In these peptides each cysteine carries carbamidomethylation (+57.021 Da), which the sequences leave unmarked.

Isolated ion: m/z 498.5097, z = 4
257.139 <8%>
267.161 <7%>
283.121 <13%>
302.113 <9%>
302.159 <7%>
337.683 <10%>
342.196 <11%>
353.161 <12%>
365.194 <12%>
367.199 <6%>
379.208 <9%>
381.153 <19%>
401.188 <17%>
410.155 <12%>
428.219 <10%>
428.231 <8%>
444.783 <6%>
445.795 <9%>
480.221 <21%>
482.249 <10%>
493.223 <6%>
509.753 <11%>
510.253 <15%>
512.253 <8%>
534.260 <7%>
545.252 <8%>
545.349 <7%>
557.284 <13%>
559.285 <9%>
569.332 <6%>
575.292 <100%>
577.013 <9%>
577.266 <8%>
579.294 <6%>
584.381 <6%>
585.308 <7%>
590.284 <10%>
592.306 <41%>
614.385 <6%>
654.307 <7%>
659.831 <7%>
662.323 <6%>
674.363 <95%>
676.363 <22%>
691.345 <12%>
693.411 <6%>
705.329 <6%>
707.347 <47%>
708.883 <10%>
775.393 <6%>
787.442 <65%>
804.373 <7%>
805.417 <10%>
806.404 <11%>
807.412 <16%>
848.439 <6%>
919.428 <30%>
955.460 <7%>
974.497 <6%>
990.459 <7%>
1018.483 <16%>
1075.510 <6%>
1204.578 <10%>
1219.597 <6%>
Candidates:
1. VDVQHLNPDWLVFSGHK | 99%
PTMs: none
Calculated monoisotopic mass: 1990.0061 Da
Share of listed intensity explained: 43%
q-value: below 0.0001
Protein: cysteine desulfurase (SAMN05444388_102185, A0A1M5IPJ1)
Residues: 447-463
Species: Flavobacterium johnsoniae
Observed mass: 1990.010 Da
Ion assignments: {"337.68": "y6^2", "365.19": "int. VQH", "379.21": "int. QHL", "428.23": "y4", "480.22": "int. DVQH", "509.75": "b9^2", "512.25": "int. PDWL", "557.28": "y5-18", "575.29": "y5", "579.29": "b5", "674.36": "y6", "775.39": "y13^2", "787.44": "y7", "806.40": "b7", "1018.48": "b9", "1204.58": "b10"}

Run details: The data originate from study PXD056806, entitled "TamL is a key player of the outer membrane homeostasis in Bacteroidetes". Sample origin: Flavobacterium johnsoniae. Sample conditions: medium: CYE medium. Protease: trypsin. Measured on timsTOF Pro.